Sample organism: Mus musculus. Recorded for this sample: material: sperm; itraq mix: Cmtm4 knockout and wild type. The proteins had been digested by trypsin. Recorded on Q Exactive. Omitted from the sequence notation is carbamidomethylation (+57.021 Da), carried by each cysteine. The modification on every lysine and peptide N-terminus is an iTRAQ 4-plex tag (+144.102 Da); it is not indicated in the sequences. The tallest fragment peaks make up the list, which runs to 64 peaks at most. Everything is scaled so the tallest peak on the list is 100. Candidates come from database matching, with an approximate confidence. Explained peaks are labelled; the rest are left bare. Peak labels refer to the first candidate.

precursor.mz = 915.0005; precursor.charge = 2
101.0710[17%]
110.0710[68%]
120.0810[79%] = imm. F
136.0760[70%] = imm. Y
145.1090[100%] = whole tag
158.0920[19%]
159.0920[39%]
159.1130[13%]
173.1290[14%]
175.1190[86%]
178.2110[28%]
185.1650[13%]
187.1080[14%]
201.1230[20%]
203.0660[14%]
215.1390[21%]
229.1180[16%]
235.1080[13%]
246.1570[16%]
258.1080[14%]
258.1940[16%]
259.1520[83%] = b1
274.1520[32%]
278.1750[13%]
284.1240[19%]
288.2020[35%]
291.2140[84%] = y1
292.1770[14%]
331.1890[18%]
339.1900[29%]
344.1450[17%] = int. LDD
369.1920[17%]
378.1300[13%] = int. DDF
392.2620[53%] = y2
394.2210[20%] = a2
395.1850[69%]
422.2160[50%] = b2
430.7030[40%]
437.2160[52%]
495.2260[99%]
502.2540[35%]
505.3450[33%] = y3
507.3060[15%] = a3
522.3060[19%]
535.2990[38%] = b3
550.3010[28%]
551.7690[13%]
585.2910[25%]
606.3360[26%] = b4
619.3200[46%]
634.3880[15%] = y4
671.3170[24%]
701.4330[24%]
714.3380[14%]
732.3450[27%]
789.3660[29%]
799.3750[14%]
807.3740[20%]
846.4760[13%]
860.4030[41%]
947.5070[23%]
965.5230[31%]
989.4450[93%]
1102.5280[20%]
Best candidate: NYIALDDFVELTK [firm, 99%]
Modified residues: only the fixed ones; Formula: C79[13C]6H133N17[15N]2O25; Calculated monoisotopic mass: 1827.9862 Da; Precursor error: +0.1 ppm; Intensity explained: 33%; Protein match: Wolframin (Wfs1, P56695); Organism: Mus musculus; Stretches of unproven order: L5-V9